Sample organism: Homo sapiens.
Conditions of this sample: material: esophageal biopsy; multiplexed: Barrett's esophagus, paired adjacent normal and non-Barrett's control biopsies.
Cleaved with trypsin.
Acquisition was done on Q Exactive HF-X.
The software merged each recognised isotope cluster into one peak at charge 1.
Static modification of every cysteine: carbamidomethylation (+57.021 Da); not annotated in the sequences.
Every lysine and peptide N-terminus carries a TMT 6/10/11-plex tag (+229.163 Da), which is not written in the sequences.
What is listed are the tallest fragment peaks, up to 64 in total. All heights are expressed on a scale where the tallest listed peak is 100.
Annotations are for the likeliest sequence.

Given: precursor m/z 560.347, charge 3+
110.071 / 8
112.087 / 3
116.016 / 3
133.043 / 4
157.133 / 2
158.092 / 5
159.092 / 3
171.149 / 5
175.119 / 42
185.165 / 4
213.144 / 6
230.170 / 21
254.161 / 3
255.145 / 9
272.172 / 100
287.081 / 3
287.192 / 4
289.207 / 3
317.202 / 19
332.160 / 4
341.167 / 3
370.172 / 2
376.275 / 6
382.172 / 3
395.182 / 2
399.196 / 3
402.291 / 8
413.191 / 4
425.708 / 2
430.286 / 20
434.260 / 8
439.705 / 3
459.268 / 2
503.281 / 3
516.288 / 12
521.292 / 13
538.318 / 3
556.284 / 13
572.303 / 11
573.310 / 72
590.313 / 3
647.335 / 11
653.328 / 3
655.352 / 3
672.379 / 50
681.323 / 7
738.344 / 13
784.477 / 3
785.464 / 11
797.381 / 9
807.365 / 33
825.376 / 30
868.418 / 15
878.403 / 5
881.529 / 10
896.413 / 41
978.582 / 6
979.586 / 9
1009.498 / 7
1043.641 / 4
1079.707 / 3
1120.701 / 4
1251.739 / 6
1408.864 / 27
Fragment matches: {"y2": 272.17, "y1": 175.12, "tag ion": 230.17, "b2": 430.29, "b1": 317.20, "internal PPKLTD": 881.53, "y2-NH3": 255.15, "a2": 402.29, "y1-NH3": 158.09, "a1": 289.21, "immonium R-NH3": 112.09, "y2-H2O": 254.16, "internal PKLTD": 784.48, "y3-NH3": 370.17}
First choice: SLPPPKLTDPR
Chance of being right: 0.90
Mods: only the fixed ones; Matched intensity: 33%; Bonds covered: 4 of 10; Measured neutral mass: 1678.019 Da; Order not fixed by the main ion series: P3-D9